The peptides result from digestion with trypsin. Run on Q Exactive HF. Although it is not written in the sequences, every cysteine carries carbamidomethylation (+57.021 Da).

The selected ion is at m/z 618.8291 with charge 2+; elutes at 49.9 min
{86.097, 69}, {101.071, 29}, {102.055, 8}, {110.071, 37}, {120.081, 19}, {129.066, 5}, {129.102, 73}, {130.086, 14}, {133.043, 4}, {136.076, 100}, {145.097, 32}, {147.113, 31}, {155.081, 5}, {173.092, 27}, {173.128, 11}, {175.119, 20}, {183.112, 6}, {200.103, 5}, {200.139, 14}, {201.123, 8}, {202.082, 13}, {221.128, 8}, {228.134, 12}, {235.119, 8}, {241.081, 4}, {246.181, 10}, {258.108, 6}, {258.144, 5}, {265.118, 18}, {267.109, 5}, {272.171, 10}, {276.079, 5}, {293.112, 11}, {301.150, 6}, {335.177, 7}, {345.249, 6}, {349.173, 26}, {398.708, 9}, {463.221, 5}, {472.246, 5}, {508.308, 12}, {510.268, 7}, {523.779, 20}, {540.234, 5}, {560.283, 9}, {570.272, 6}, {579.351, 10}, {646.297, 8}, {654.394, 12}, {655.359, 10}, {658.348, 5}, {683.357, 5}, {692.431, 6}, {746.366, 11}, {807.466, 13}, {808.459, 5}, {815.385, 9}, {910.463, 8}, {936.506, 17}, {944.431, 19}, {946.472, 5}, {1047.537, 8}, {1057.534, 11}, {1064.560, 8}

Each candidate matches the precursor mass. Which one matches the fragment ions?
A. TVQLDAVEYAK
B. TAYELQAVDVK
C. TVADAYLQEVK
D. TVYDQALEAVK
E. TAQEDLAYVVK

E, i.e. TAQEDLAYVVK. b and y ions matched to peaks: 2 for A, 4 for B, 3 for C, 3 for D and 11 for E.

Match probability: 0.99
Explained peaks:
86.097 immonium L/I
101.071 immonium Q
102.055 immonium E
129.102 y1-H2O
130.086 y1-NH3
136.076 immonium Y
145.097 a2
147.113 y1
155.081 b2-H2O
173.092 b2
200.103 int(AQ)
246.181 y2
258.108 int(QE)
301.150 b3
345.249 y3
463.221 int(DLAY)
508.308 y4
523.779 y9-H2O++
579.351 y5
692.431 y6
807.466 y7
936.506 y8
1047.537 y9-NH3
1064.560 y9